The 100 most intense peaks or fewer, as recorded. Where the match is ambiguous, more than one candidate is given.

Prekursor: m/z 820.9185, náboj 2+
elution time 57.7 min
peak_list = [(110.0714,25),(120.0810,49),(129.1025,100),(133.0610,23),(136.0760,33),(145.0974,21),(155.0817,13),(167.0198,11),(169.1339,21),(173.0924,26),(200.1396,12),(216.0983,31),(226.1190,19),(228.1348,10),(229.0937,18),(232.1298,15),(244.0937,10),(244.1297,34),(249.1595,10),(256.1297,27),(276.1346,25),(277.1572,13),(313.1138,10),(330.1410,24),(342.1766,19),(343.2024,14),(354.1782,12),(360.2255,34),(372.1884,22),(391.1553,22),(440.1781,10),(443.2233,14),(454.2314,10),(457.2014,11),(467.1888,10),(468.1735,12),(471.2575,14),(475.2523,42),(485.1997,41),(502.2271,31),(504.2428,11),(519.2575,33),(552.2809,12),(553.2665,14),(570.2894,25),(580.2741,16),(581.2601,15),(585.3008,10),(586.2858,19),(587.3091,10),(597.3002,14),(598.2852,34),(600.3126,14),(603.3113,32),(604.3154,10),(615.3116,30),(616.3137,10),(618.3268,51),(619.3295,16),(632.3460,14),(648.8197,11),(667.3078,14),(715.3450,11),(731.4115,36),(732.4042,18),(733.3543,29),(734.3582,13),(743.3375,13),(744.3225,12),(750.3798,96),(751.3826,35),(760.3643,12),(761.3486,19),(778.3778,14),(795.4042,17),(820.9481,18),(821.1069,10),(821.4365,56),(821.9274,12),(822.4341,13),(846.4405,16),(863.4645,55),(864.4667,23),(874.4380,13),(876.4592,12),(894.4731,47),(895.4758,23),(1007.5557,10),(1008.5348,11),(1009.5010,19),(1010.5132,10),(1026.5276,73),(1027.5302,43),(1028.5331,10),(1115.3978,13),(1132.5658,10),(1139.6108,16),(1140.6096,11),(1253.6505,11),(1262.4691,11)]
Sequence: ATTNNLYIFQDKVN
Probability correct: 0.99
Other contenders: none
PTMs: none | Matched intensity: 65% | Bond coverage: 11 of 13 | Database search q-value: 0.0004 | Species: Homo sapiens | Residues whose order the peaks leave open: A1-T2, T3-N4
Labelled peaks: 133.0610 (y1 +N), 232.1298 (y2 +V), 360.2255 (y3 +K), 475.2523 (y4 +D), 603.3113 (y5 +Q), 750.3798 (y6 +F), 863.4645 (y7 +I), 1026.5276 (y8 +Y), 1139.6108 (y9 +L), 1253.6505 (y10 +N), 173.0924 (b2 +AT), 502.2271 (b5 +TNN), 615.3116 (b6 +L), 778.3778 (b7 +Y), 343.2024 (y3-NH3), 585.3008 (y5-H2O), 586.2858 (y5-NH3), 733.3543 (y6-NH3), 846.4405 (y7-NH3), 1009.5010 (y8-NH3), 618.3268 (y10-H2O++), 155.0817 (b2-H2O), 256.1297 (b3-H2O), 485.1997 (b5-NH3), 597.3002 (b6-H2O), 598.2852 (b6-NH3), 760.3643 (b7-H2O), 761.3486 (b7-NH3), 874.4380 (b8-NH3), 145.0974 (a2), 200.1396 (int(NL-CO)), 216.0983 (int(TN)), 228.1348 (int(NL)), 229.0937 (int(NN)), 244.0937 (int(QD)), 244.1297 (int(DK)), 249.1595 (int(LY-CO)), 276.1346 (int(FQ)), 277.1572 (int(LY)), 330.1410 (int(TNN)), 342.1766 (int(NNL)), 372.1884 (int(QDK)), 443.2233 (int(TNNL)), 471.2575 (int(QDKV)), 504.2428 (int(IFQD)), 519.2575 (int(FQDK)), 552.2809 (int(YIFQ)), 120.0810 (immonium F), 136.0760 (immonium Y), 604.3154 (y5 isotope), 616.3137 (b6 isotope), 734.3582 (y6-NH3 isotope), 751.3826 (y6 isotope), 864.4667 (y7 isotope), 1010.5132 (y8-NH3 isotope), 1027.5302 (y8 isotope), 1028.5331 (y8 2nd isotope), 1140.6096 (y9 isotope)

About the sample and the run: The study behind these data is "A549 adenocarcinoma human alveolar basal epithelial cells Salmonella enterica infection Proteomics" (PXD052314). Organisms in this study: Escherichia coli and Homo sapiens. No protease was used to prepare these peptides. Peptides were fragmented with HCD and the spectra were recorded on Orbitrap Exploris 480.